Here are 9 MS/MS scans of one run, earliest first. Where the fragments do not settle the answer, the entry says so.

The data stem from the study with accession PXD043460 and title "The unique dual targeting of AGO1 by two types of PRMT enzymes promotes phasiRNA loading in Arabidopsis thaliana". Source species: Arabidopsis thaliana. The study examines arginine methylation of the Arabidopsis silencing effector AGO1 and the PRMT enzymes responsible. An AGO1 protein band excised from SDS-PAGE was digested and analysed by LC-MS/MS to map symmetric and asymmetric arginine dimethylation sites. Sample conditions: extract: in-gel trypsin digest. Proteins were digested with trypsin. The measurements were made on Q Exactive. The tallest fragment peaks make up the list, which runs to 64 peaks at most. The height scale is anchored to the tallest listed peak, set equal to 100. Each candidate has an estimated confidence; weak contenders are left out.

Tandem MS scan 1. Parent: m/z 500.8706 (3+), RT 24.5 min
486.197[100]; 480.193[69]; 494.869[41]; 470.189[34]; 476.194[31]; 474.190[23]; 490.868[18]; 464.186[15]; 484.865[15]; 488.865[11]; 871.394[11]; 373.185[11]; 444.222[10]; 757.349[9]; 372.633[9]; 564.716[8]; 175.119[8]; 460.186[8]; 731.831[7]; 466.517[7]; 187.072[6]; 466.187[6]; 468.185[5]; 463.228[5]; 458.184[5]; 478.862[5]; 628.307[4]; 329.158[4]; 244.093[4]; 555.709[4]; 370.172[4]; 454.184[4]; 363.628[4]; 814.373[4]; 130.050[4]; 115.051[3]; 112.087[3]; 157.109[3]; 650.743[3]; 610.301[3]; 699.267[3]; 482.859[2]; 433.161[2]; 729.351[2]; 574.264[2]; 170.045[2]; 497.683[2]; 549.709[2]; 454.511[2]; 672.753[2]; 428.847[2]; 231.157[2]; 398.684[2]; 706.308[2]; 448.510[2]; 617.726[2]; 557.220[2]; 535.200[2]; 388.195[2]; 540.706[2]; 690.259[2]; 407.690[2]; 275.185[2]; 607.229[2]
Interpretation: RTDAPSEGGEGSGSR plus a calcium ion in place of two protons (+37.947 Da), site not determined
Chance of being right: 90%
Explained peaks:
175.119 y1
463.228 y5
372.633 y8(2+)
564.716 y12(2+)
672.753 y14(2+)
373.185 b3
444.222 b4
628.307 b6
757.349 b7
814.373 b8
407.690 b8(2+)
871.394 b9
157.109 y1-H2O
388.195 y4-H2O
363.628 y8-H2O(2+)
555.709 y12-H2O(2+)
610.301 b6-H2O
370.172 b7-H2O(2+)
398.684 b8-H2O(2+)
729.351 a7
494.869 precursor-H2O(3+)
244.093 int. EGG
112.087 imm. R-NH3

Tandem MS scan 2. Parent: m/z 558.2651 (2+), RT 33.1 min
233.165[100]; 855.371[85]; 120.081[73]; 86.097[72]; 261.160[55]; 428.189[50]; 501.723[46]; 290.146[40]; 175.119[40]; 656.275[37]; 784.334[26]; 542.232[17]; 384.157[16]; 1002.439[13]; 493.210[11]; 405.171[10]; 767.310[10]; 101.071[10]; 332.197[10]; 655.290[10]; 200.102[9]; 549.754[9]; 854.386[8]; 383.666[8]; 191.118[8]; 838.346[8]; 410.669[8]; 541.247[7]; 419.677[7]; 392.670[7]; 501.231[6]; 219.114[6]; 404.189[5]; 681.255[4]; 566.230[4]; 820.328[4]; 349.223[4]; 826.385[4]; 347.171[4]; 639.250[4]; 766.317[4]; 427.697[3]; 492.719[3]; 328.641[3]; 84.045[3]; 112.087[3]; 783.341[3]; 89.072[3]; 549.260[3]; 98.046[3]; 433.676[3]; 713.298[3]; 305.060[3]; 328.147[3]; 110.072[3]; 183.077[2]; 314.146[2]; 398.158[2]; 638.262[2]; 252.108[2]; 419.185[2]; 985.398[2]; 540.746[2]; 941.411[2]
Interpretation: LFAQNHN[+0.9840]DR
Chance of being right: 98%
Precursor error: +0.1 ppm
Explained peaks:
175.119 y1
290.146 y2
405.171 y3
542.232 y4
656.275 y5
328.641 y5(2+)
784.334 y6
392.670 y6(2+)
855.371 y7
428.189 y7(2+)
1002.439 y8
501.723 y8(2+)
261.160 b2
332.197 b3
826.385 b7
941.411 b8
638.262 y5-H2O
639.250 y5-NH3
766.317 y6-H2O
767.310 y6-NH3
383.666 y6-H2O(2+)
384.157 y6-NH3(2+)
838.346 y7-NH3
419.185 y7-H2O(2+)
419.677 y7-NH3(2+)
492.719 y8-H2O(2+)
493.210 y8-NH3(2+)
233.165 a2
549.260 precursor-H2O(2+)
549.754 precursor-NH3(2+)
191.118 int. FA-CO
200.102 int. AQ
219.114 int. FA
252.108 int. NH
314.146 int. AQN
347.171 int. FAQ
84.045 imm. Q-NH3
86.097 imm. L/I
101.071 imm. Q
110.072 imm. H
112.087 imm. R-NH3
120.081 imm. F

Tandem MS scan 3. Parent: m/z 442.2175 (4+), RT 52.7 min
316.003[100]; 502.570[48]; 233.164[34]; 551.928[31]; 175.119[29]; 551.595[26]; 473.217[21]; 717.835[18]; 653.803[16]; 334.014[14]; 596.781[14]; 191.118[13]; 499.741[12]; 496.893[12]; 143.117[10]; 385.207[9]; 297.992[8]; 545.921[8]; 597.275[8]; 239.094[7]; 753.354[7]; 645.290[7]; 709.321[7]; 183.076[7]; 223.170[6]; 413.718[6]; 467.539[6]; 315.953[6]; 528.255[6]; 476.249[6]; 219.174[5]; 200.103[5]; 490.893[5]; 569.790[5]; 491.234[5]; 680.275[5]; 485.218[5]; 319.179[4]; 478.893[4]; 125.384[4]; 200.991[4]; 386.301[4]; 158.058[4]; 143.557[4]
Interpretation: LFAQNH[+57.0215]NDRHSVDR
Chance of being right: 35%
Runners-up: LFAQNHND[+57.0215]RHSVDR (20%); LFAQNHNDRH[+57.0215]SVDR (15%)
Explained peaks for the first candidate:
175.119 y1
476.249 y4
385.207 y6(2+)
499.741 y8(2+)
596.781 y9(2+)
653.803 y10(2+)
717.835 y11(2+)
478.893 y11(3+)
753.354 y12(2+)
502.570 y12(3+)
551.595 y13(3+)
491.234 y8-NH3(2+)
645.290 y10-NH3(2+)
709.321 y11-NH3(2+)
233.164 a2
200.103 int. AQ
551.928 y13(3+) 13C

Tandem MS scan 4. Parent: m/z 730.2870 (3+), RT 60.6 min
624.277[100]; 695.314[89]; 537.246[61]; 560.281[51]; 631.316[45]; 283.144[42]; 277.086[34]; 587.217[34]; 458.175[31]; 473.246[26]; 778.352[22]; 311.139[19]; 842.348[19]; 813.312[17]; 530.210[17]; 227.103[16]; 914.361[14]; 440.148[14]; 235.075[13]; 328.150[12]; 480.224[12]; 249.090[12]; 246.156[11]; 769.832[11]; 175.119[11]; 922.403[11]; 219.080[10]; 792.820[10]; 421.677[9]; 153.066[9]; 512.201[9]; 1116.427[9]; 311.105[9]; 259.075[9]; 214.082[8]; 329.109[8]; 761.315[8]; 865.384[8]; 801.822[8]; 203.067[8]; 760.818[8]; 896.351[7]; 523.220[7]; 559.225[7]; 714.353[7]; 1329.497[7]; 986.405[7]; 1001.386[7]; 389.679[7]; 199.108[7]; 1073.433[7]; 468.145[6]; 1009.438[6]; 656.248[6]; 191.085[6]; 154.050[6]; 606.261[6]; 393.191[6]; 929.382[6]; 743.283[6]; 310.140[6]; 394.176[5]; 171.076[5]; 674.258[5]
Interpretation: FYM[+15.9949]EPETSDSGSM[+31.9898]ASGSMAR
Chance of being right: 50%
Runners-up: FYM[+15.9949]EPETSDSGSMASGSM[+31.9898]AR (35%)
Explained peaks for the first candidate:
175.119 y1
246.156 y2
842.348 y8
421.677 y8(2+)
929.382 y9
986.405 y10
1073.433 y11
801.822 y16(2+)
311.139 b2
458.175 b3
587.217 b4
813.312 b6
914.361 b7
1001.386 b8
1116.427 b9
792.820 y16-H2O(2+)
394.176 b3-CH4SO
523.220 b4-CH4SO
896.351 b7-H2O
1329.497 b12-H2O
283.144 a2
559.225 a4
310.140 int. PET-H2O
328.150 int. PET
440.148 int. YM[+15.9949]E
530.210 int. PETSD

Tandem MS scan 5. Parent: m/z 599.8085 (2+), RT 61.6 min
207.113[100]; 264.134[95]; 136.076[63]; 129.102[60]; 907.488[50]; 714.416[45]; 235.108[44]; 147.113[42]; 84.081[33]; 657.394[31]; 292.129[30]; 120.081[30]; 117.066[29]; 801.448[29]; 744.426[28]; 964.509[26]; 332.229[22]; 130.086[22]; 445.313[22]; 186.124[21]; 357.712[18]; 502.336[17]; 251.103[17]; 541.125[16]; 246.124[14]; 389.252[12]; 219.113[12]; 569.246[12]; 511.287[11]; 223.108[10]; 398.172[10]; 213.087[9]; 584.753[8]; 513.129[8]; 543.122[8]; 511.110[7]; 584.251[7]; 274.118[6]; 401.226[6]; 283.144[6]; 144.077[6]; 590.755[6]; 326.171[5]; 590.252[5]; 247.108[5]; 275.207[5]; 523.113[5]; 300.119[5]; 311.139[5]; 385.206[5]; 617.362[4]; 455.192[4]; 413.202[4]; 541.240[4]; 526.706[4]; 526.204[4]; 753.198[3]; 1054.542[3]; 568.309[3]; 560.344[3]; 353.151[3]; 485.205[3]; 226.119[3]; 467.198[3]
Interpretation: SFYSPD[+57.0215]IGKK
Chance of being right: 50%
Runners-up: SFYSPDIGK[+57.0215]K (25%)
Explained peaks for the first candidate:
147.113 y1
275.207 y2
332.229 y3
445.313 y4
617.362 y5
714.416 y6
357.712 y6(2+)
801.448 y7
401.226 y7(2+)
964.509 y8
235.108 b2
398.172 b3
485.205 b4
129.102 y1-H2O
130.086 y1-NH3
467.198 b4-H2O
207.113 a2
186.124 int. GK
223.108 int. YS-CO
251.103 int. YS
283.144 int. FY-CO
311.139 int. FY
568.309 int. PD[+57.0215]IGK
84.081 imm. K-NH3
120.081 imm. F
136.076 imm. Y

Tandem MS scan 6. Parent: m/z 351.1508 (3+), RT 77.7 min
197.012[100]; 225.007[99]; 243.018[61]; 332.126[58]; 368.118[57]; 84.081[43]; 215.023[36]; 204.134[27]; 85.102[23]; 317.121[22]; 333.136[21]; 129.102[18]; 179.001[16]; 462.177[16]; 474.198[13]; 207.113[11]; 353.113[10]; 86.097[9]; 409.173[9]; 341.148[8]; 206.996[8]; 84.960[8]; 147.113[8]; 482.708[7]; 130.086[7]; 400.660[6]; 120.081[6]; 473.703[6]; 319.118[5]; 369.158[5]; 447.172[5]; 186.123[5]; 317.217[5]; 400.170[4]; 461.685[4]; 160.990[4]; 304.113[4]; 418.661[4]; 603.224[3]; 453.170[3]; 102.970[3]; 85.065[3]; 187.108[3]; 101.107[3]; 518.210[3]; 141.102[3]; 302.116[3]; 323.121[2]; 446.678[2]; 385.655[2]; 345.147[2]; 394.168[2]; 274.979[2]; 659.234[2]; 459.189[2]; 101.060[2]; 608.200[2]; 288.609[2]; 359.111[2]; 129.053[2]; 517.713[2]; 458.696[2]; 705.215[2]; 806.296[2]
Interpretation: SFYSPDIGK plus a calcium ion in place of two protons (+37.947 Da), site not determined
Chance of being right: 65%
Explained peaks:
147.113 y1
204.134 y2
317.217 y3
409.173 y7(2+)
482.708 y8(2+)
129.102 y1-H2O
130.086 y1-NH3
186.123 y2-H2O
187.108 y2-NH3
453.170 y4-NH3
400.170 y7-H2O(2+)
400.660 y7-NH3(2+)
473.703 y8-H2O(2+)
474.198 y8-NH3(2+)
207.113 a2
345.147 precursor-H2O(3+)
84.081 imm. K-NH3
86.097 imm. L/I
101.107 imm. K
120.081 imm. F

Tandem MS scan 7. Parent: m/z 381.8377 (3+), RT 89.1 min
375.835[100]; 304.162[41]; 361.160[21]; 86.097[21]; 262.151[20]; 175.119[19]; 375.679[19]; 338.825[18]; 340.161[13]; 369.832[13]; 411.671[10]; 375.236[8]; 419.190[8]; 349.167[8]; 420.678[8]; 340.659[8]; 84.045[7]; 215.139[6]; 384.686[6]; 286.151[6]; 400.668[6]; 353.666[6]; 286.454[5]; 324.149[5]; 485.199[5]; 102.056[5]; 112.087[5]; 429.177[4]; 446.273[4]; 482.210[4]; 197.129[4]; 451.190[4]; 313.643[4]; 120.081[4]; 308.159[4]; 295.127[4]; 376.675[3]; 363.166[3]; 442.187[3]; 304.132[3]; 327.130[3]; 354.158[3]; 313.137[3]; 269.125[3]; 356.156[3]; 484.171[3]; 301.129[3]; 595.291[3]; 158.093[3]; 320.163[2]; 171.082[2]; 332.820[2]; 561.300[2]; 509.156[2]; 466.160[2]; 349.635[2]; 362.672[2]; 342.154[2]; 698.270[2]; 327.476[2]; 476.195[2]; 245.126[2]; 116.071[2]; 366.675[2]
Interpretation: ELTFPVDER + a calcium ion in place of two protons (+37.947 Da) (site open)
Chance of being right: 90%
Explained peaks:
175.119 y1
304.162 y2
327.130 y5(2+)
400.668 y6(2+)
451.190 y7(2+)
301.129 y7(3+)
338.825 y8(3+)
158.093 y1-NH3
286.151 y2-H2O
442.187 y7-H2O(2+)
102.056 a1
215.139 a2
375.835 precursor-H2O(3+)
197.129 int. PV
84.045 imm. E-H2O
86.097 imm. L/I
112.087 imm. R-NH3
120.081 imm. F

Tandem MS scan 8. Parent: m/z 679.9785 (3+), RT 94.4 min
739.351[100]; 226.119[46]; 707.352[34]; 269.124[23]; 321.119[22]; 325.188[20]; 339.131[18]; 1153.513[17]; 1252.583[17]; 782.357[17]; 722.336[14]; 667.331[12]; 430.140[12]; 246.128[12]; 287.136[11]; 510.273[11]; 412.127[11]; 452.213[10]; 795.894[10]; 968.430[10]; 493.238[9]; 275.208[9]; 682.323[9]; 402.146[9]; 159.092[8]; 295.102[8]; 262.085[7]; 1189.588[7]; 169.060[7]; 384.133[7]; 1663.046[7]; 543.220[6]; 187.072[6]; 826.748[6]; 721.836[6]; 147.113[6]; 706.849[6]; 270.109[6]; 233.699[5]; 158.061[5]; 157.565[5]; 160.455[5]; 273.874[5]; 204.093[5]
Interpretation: EGTC[+57.0215]LPQVGQWN[+0.9840]MM[+15.9949]NKK
Chance of being right: 55%
Runners-up: EGTC[+57.0215]LPQVGQWN[+0.9840]M[+15.9949]MNKK (40%)
Explained peaks for the first candidate:
147.113 y1
275.208 y2
667.331 y5
782.357 y6
968.430 y7
1153.513 y9
1252.583 y10
739.351 y12(2+)
795.894 y13(2+)
187.072 b2
707.352 y12-CH4SO(2+)
169.060 b2-H2O
270.109 b3-H2O
430.140 b4-H2O
543.220 b5-H2O
226.119 int. PQ
262.085 int. TC[+57.0215]
325.188 int. PQV
159.092 imm. W

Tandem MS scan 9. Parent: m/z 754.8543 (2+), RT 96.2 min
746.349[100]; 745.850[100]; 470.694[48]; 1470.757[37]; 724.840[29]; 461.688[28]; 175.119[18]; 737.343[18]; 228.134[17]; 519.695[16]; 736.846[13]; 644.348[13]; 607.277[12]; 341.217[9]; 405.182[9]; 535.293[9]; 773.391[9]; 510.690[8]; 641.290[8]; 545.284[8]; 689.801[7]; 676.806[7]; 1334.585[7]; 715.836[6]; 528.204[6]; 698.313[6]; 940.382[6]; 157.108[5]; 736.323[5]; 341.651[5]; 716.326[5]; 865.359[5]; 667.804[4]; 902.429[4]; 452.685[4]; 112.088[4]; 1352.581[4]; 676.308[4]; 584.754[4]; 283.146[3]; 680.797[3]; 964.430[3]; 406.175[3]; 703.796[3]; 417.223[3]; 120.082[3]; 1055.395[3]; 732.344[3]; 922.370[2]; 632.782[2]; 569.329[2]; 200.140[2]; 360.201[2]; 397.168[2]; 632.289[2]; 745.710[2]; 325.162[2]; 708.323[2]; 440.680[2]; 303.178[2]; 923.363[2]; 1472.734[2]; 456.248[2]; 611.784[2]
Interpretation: INLLDEEVGAGGQR and a calcium ion in place of two protons (+37.947 Da), position not fixed by the fragments
Chance of being right: 90%
Explained peaks:
175.119 y1
303.178 y2
360.201 y3
417.223 y4
545.284 y6
644.348 y7
773.391 y8
902.429 y9
1055.395 y10
528.204 y10(2+)
584.754 y11(2+)
641.290 y12(2+)
698.313 y13(2+)
228.134 b2
341.217 b3
607.277 b5
736.323 b6
865.359 b7
964.430 b8
1334.585 b13
157.108 y1-H2O
519.695 y10-NH3(2+)
632.289 y12-H2O(2+)
632.782 y12-NH3(2+)
689.801 y13-NH3(2+)
200.140 a2
708.323 a6
745.850 precursor-H2O(2+)
746.349 precursor-NH3(2+)
112.088 imm. R-NH3